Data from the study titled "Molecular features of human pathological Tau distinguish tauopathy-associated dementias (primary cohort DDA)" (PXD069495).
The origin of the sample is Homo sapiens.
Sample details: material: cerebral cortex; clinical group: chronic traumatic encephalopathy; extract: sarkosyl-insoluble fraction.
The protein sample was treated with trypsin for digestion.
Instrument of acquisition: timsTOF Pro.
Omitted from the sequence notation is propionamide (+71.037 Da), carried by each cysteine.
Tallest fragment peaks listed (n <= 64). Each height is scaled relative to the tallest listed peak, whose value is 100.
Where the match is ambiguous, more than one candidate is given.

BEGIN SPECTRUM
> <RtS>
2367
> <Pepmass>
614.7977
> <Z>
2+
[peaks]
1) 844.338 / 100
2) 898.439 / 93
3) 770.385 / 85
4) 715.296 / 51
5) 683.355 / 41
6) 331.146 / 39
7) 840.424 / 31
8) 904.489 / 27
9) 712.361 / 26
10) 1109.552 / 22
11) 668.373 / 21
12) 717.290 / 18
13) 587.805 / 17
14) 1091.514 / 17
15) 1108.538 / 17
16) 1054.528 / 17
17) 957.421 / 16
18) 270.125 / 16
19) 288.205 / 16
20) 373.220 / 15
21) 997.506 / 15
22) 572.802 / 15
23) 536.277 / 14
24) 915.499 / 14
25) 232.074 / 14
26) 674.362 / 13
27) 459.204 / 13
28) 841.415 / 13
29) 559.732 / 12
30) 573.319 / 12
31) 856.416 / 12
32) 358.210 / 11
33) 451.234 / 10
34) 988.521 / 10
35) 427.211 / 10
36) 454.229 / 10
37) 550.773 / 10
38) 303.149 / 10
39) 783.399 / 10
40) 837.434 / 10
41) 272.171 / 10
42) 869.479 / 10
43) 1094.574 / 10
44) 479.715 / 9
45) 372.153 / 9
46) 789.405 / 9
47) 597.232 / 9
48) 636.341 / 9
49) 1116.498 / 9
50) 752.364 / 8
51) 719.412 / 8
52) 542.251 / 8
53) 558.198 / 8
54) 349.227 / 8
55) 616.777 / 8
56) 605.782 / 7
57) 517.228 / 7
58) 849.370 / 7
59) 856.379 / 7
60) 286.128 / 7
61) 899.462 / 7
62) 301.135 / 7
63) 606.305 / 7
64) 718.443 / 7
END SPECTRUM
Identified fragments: 232.074 b2+ | 272.171 y2+ | 303.149 a3+ | 331.146 b3+ | 373.220 y3+ | 459.204 b4+ | 536.277 y4+ | 605.782 p-H2O++ | 683.355 y5+ | 752.364 y6-H2O+ | 770.385 y6+ | 856.379 b7+ | 898.439 y7+ | 957.421 b8+ | 997.506 y8+ | 1054.528 y9+
Best candidate: CGVQSFYTPR [99%]
Modified residues: only the fixed ones | Molecular formula: C54H81N15O16S | Monoisotopic mass: 1227.5706 Da | Explained intensity: 36% | Bond coverage: 8 of 9 | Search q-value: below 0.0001 | Protein match: Centromere protein V (CENPV, Q7Z7K6) | Location: 219-228